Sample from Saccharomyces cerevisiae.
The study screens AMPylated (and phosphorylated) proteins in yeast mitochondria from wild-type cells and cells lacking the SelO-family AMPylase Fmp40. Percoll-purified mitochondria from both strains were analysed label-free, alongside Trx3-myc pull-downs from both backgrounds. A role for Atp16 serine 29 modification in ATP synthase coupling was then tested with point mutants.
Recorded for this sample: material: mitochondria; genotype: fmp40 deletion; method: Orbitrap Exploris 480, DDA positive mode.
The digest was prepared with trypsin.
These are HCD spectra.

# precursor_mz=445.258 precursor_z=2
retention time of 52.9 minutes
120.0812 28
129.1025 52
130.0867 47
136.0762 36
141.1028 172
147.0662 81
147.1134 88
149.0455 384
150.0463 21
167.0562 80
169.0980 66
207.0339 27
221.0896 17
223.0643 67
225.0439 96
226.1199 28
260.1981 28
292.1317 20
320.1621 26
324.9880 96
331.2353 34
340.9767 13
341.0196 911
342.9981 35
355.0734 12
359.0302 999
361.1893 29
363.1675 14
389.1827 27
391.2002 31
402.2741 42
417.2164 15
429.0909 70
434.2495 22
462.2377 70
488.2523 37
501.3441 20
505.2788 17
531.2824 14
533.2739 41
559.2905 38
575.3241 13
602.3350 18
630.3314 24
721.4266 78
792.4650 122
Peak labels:
mz,ion
147.1134,y1
260.1981,y2
331.2353,y3
402.2741,y4
501.3441,y5
721.4266,y7
792.4650,y8
169.0980,b2
226.1199,b3
389.1827,b4
488.2523,b5
559.2905,b6
630.3314,b7
129.1025,y1-H2O
130.0867,y1-NH3
141.1028,a2
361.1893,a4
602.3350,a7
292.1317,int(AGY)
320.1621,int(GYV)
391.2002,int(AGYV)
136.0762,imm. Y
Best match: PAGYVAAIK, 0.90
Modifications: none
Elemental formula: C42H68N10O11
Monoisotopic mass: 888.5069 Da
Explained intensity: 25%
Bond coverage: 8 of 8
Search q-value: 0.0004
From protein: Dihydrolipoyl dehydrogenase, mitochondrial (LPD1, P09624)
Observed mass: 888.501 Da
Order not shown by the fragments: none